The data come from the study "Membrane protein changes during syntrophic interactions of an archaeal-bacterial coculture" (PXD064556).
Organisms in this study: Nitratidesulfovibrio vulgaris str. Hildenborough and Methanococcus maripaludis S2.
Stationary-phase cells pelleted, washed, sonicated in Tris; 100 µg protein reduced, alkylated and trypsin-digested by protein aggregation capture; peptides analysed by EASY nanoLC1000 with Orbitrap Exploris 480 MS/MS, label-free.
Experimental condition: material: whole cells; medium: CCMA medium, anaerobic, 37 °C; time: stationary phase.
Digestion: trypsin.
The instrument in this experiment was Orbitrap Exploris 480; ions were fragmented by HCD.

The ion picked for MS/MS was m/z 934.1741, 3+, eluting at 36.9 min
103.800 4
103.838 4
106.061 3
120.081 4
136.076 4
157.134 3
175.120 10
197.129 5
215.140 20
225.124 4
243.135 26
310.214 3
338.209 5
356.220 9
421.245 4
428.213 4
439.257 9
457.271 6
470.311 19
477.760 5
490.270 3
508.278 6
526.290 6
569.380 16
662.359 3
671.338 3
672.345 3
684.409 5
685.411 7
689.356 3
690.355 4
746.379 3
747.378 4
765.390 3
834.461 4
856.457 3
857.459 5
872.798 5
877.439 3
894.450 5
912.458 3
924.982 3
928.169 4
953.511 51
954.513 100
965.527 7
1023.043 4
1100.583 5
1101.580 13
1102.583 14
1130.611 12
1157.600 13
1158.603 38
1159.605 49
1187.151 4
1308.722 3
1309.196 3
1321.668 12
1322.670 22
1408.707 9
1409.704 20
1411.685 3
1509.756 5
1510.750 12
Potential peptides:
#1 AIDQISKDKGLERDMLVATLEEAVR (60%)
Measured neutral mass: 2799.500 Da
Fragment matches:
103.800 4 n/a
103.838 4 n/a
106.061 3 n/a
120.081 4 n/a
136.076 4 n/a
157.134 3 a2
175.120 10 y1
197.129 5 n/a
215.140 20 n/a
225.124 4 n/a
243.135 26 n/a
310.214 3 n/a
338.209 5 n/a
356.220 9 n/a
421.245 4 n/a
428.213 4 b4
439.257 9 n/a
457.271 6 n/a
470.311 19 n/a
477.760 5 n/a
490.270 3 n/a
508.278 6 n/a
526.290 6 n/a
569.380 16 n/a
662.359 3 n/a
671.338 3 n/a
672.345 3 n/a
684.409 5 n/a
685.411 7 n/a
689.356 3 n/a
690.355 4 n/a
746.379 3 n/a
747.378 4 n/a
765.390 3 n/a
834.461 4 y22^3
856.457 3 n/a
857.459 5 n/a
872.798 5 y23^3
877.439 3 n/a
894.450 5 n/a
912.458 3 n/a
924.982 3 n/a
928.169 4 parent-18^3
953.511 51 n/a
954.513 100 n/a
965.527 7 y17^2
1023.043 4 y18^2
1100.583 5 n/a
1101.580 13 n/a
1102.583 14 n/a
1130.611 12 y20^2
1157.600 13 n/a
1158.603 38 n/a
1159.605 49 n/a
1187.151 4 y21^2
1308.722 3 n/a
1309.196 3 n/a
1321.668 12 n/a
1322.670 22 n/a
1408.707 9 n/a
1409.704 20 n/a
1411.685 3 n/a
1509.756 5 n/a
1510.750 12 n/a